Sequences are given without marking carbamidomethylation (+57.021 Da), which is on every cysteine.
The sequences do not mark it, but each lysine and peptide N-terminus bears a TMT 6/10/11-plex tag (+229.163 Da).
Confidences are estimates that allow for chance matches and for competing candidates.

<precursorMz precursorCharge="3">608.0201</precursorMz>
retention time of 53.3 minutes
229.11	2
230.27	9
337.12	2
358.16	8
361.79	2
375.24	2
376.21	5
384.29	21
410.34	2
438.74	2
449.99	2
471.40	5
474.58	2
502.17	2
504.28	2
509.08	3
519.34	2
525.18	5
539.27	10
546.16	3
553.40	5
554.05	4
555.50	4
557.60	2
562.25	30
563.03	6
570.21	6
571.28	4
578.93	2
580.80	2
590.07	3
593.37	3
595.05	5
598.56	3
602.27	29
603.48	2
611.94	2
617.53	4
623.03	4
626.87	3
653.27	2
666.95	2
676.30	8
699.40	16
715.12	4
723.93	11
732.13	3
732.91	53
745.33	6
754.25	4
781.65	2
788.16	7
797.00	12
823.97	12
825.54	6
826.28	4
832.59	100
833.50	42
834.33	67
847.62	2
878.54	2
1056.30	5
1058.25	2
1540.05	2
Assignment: QLVEQVEQIQK, carrying a sodium ion in place of a proton (+21.982 Da) at an undetermined site - fairly high
Matched peaks:
358.16: b(1)
376.21: y(1)
471.40: b(2)
504.28: y(2)
539.27: b(7)^2
562.25: y(7)^2
570.21: b(3)
602.27: precursor-H2O^3
617.53: y(3)
626.87: y(8)^2
676.30: y(9)^2
699.40: b(4)
723.93: b(10)^2 or y(10)-H2O^2
732.91: y(10)^2
745.33: y(4)

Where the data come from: Species listed for the study: Homo sapiens and Mus musculus. Experimental condition: material: sorted blood reticulocytes; method: TMT multiplexed, SPS-MS3 with FAIMS; fraction: BPRP fraction 05. Digestion of the proteins employed trypsin. Fragmentation used: CID. MS2 resolution: low (0.5 m/z tolerance).